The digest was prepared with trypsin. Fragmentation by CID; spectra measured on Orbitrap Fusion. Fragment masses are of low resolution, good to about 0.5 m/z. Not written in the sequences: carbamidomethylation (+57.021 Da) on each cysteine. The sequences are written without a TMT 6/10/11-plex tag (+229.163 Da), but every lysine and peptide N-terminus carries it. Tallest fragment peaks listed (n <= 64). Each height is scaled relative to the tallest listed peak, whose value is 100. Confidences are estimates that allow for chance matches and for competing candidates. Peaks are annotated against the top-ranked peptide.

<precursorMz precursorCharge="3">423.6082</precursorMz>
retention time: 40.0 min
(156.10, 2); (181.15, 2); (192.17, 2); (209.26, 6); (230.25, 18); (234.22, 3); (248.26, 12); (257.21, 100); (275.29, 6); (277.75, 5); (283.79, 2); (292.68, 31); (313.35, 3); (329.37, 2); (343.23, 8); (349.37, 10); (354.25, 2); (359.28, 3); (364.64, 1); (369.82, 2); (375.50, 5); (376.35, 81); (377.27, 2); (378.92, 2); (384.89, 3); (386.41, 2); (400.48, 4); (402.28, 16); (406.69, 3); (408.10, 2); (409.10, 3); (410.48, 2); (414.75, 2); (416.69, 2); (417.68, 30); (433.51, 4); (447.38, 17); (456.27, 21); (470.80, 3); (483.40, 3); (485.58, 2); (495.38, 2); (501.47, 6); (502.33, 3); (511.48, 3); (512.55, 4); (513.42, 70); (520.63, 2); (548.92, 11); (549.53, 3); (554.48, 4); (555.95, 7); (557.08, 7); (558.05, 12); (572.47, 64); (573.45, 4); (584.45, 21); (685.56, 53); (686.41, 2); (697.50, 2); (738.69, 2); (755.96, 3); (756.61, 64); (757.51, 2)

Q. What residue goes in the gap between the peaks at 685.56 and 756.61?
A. Measured gap 71.05 versus residue mass 71.04: a match to alanine (A).

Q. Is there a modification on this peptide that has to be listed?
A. No reportable modification.

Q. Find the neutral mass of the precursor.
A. That works out to 1267.803 Da: (m/z − 1.00728) × 3.

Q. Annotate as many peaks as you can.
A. 376.35 = y_1; 513.42 = y_2; 584.45 = y_3; 697.50 = y_4; 349.37 = y_4++; 384.89 = y_5++; 329.37 = b_1; 400.48 = b_2; 501.47 = b_3; 572.47 = b_4; 685.56 = b_5; 343.23 = b_5++; 756.61 = b_6; 378.92 = b_6++; 447.38 = b_7++; 495.38 = y_2-H2O; 483.40 = b_3-H2O; 554.48 = b_4-H2O; 257.21 = y_5+++ or y_2++; 417.68 = prec-H2O+++; 377.27 = y_1 13C; 502.33 = b_3 13C; 573.45 = b_4 13C; 686.41 = b_5 13C; 757.51 = b_6 13C

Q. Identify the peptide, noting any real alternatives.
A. VATALAHK (99%)

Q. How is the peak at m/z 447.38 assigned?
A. m/z: 447.38 | Ion: b_7++ | Description: the first 7 residues (VATALAH), charge 2+

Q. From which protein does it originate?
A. Hemoglobin subunit beta-2 (Hbb-b2, P02089), residues 138 to 145 (other genes whose proteins hold it: 4).